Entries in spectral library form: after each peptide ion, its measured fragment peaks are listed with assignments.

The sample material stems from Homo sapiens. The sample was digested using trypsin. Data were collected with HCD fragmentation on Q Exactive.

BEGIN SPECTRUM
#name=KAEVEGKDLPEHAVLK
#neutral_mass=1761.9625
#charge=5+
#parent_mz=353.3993
Peak m/z  Intensity  label
120.081  24
129.066  5
129.102  100  y1-H2O
130.049  4
130.086  31  y1-NH3
136.076  5
141.102  9
143.118  6
147.112  31  y1
155.118  7
158.093  4
166.060  4
169.097  5
173.128  4
175.119  10
182.129  4  b2-H2O
183.112  26  b2-NH3
185.165  4
186.123  6
191.626  4
195.113  4
197.128  7
199.107  6
200.139  10  b2
200.631  4
201.123  14
209.103  5
213.123  5
226.119  4
227.102  4
249.097  4
251.150  4
260.197  11  y2
284.186  6  y5^2
294.147  4
301.150  5  internal GKD
308.171  5  internal HAV
311.172  11  b3-H2O
320.134  3
329.181  18  b3
339.699  3  y6-H2O^2
364.162  4  internal PEH
366.141  3
397.231  17  y7^2
403.232  3
412.180  13
420.214  4  b8-H2O^2
428.248  8  b4
429.214  6  b8^2
430.304  7  y4
435.195  7  internal PEHA
437.219  3  internal EHAV
439.907  7
444.715  9
480.233  7
497.273  5
525.267  8
534.271  9  internal PEHAV
567.359  7  y5
605.324  3
647.348  5  internal PEHAVL
696.401  5  y6
751.358  4
793.453  6  y7
END SPECTRUM
Estimated probability: 0.99

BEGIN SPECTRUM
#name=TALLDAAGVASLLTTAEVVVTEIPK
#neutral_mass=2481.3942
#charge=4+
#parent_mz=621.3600
Peak m/z  Intensity  label
120.081  100
129.102  31  y1-H2O
130.086  8  y1-NH3
133.086  10
136.076  18
143.118  18
145.097  30  a2
147.113  16  y1
155.118  14
157.133  10
159.076  9
171.113  14
171.149  11
173.092  35  b2
173.129  18
175.120  10
183.113  14
185.092  8
185.129  14
185.165  12
187.143  9
197.129  12
199.144  15
199.180  22
201.087  10
201.124  33
207.105  9
213.160  8
215.139  14
226.155  9  y2-H2O
227.175  13
229.119  16
243.134  8
244.165  64  y2
254.149  14  internal ASL-H2O
272.162  8  internal ASL
286.177  16  b3
296.198  15
302.134  8  internal TAE
327.168  17
330.166  11  internal VTE
429.236  11  internal VVTE
486.291  10  y4
542.317  9
585.322  14  b6
587.341  33  y5
603.360  17
638.357  11  b7-H2O
686.410  44  y6
695.377  14  b8-H2O
713.387  24  b8
714.377  13
717.448  10
718.446  10
785.483  36  y7
786.467  12
812.456  12  b9
884.531  13  y8
909.510  8
1001.628  9
1002.639  9
1013.582  10  y9
1084.621  13  y10
1185.689  11  y11
END SPECTRUM
Estimated probability: 0.99